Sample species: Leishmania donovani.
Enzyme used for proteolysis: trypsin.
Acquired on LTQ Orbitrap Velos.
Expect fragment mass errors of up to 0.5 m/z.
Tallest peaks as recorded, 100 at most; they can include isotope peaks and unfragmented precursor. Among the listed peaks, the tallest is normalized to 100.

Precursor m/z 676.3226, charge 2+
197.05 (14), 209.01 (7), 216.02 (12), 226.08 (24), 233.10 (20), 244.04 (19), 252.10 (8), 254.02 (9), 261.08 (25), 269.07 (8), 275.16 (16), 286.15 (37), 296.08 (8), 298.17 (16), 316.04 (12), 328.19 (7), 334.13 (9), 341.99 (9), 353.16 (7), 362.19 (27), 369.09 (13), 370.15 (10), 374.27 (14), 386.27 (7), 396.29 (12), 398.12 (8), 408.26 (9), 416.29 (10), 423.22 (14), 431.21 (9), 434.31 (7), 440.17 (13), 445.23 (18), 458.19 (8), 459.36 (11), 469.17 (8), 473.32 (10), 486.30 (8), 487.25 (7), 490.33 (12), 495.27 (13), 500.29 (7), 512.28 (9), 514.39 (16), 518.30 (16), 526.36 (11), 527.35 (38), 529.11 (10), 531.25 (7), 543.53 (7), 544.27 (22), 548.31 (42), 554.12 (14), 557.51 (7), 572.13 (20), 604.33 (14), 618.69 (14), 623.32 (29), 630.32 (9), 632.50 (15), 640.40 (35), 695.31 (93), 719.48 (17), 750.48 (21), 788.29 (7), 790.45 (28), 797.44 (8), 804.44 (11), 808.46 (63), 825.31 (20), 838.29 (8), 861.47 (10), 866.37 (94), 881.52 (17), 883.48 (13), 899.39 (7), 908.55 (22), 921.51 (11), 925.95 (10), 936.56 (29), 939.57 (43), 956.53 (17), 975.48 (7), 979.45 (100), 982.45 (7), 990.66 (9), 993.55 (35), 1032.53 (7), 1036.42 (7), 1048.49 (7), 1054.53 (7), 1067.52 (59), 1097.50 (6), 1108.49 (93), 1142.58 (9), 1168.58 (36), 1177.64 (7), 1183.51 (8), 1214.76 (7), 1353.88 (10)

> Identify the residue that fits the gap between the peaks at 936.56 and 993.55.
Peak-to-peak difference 56.99; matches glycine (G), residue mass 57.02.

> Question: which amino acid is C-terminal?
K (lysine).

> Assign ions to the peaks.
275.16  y_3 +GAK
362.19  y_4 +S
548.31  y_5 +W
695.31  y_6 +F
808.46  y_7 +L
936.56  y_8 +Q
993.55  y_9 +G
1108.49  y_10 +D
244.04  b_2 +NE
416.29  b_4 +DG
544.27  b_5 +Q
804.44  b_7 +LF
531.25  y_5-NH3
790.45  y_7-H2O
975.48  y_9-H2O
226.08  b_2-H2O
398.12  b_4-H2O
1177.64  a_11

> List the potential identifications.
1) NEDGQLFWSGAK	confident

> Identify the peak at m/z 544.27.
The peak at m/z 544.27 is b_5: the first 5 residues (NEDGQ), charge 1+.